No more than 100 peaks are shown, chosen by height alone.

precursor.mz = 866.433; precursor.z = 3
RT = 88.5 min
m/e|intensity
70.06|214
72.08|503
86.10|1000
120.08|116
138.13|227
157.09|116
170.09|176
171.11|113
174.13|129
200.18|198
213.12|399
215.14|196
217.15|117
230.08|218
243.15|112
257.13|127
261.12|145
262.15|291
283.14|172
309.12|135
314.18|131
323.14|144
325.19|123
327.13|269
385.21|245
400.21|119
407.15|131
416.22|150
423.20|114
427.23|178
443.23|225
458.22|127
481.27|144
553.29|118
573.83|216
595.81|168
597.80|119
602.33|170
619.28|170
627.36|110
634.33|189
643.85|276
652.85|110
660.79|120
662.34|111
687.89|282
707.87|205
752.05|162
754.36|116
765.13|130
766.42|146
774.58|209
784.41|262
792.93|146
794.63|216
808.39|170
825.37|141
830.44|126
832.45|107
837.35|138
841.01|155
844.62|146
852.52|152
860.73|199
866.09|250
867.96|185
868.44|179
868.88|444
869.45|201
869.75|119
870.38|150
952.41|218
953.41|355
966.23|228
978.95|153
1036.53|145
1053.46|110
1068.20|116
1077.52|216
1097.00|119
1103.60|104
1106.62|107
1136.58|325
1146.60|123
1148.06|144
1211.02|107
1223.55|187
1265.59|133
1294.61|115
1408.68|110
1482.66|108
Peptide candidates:
* DNPPPGVSLEAILAGLTDAFNGADSR (fairly high, 90%)
Mods: none
Monoisotopic mass: 2596.2769 Da
Intensity explained: 23%
Bonds covered: 9 of 25
From protein: Peptidyl-prolyl cis-trans isomerase (fklB-I, Q88Q14)
Neutral mass: 2596.277 Da
Order taken from the database: D1-N2, P4-A11, G15-L16, D18-F20, N21-D24, S25-R26
Fragment assignments:
262.15	y2
619.28	y6
952.41	y9
1053.46	y10
1223.55	y12
1294.61	y13
230.08	b2
327.13	b3
1077.52	b11
309.12	b3-H2O
407.15	b4-NH3
70.06	immonium P
72.08	immonium V
86.10	immonium L/I
120.08	immonium F

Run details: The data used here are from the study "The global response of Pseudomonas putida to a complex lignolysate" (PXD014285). Material from Pseudomonas putida KT2440 was analysed. Experimental condition: strain: KT2440; material: cell pellet; time: 10 hours. Protease for the digest: trypsin. Source instrument: 6550 iFunnel Q-TOF LC/MS.